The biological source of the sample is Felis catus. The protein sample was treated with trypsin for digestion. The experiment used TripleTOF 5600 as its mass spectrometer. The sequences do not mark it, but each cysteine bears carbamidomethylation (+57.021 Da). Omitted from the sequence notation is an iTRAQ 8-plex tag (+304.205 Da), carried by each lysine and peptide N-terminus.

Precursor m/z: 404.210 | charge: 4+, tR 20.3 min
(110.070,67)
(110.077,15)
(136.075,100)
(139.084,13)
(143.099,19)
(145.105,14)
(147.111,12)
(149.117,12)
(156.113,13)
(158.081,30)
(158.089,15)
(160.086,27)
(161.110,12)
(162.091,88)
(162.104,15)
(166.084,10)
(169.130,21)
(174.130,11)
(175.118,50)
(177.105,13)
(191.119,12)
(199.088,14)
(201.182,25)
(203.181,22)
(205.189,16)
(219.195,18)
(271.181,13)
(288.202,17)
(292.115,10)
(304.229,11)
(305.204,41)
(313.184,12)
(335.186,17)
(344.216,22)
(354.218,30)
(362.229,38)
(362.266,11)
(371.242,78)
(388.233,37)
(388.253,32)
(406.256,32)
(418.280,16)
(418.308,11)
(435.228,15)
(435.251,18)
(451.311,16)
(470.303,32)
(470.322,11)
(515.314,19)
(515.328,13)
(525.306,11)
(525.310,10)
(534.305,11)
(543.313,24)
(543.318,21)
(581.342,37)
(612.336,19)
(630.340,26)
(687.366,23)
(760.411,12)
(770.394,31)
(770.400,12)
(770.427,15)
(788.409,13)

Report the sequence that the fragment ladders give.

With a charge of 4+, the precursor at m/z 404.210 amounts to 1612.811 Da as a neutral molecule.

From a start of water plus a proton (19.018), the y ions read from the C-terminal end:
y1 175.118: +156.100 = R
y2 288.202: +113.084 = L/I
y3 435.228: +147.026 = M(+15.99)
y4 534.305: +99.077 = V
What is left from the last y ion to MH+: 1079.51 = an unread stretch

b ladder as read from the N-terminus, with a proton (1.007) as the base:
b1 406.256: +405.249 = T with the terminal +304.21
b2 543.318: +137.062 = H
b3 630.340: +87.022 = S
b4 687.366: +57.026 = G
b5 788.409: +101.043 = T

b 788.409 plus y 534.305 differs from the neutral mass plus two protons by 292.11 = a gap that fits E + Y (order open)

These steps get as far as THSGT[gap 292.11]VM(ox)LR, leaving the gaps open. Mass does not tell L from I, so L stands for either.

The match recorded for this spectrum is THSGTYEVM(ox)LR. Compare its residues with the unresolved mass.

- YE: calculated 292.106, observed 292.11
The peptide's calculated mass is 1612.819 Da.

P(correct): 0.99
Ions assigned:
- y1, 175.118
- y2, 288.202
- y3, 435.228
- y4, 534.305
- b1, 406.256
- b2, 543.318
- b3, 630.340
- b4, 687.366
- b5, 788.409
- y1-17, 158.089
- y2-17, 271.181
- y4-64, 470.303
- b2-18, 525.310
- b3-18, 612.336
- b4-18(2+), 335.186
- b5-18, 770.400
- a2, 515.328
- imm(H), 110.070
- imm(Y), 136.075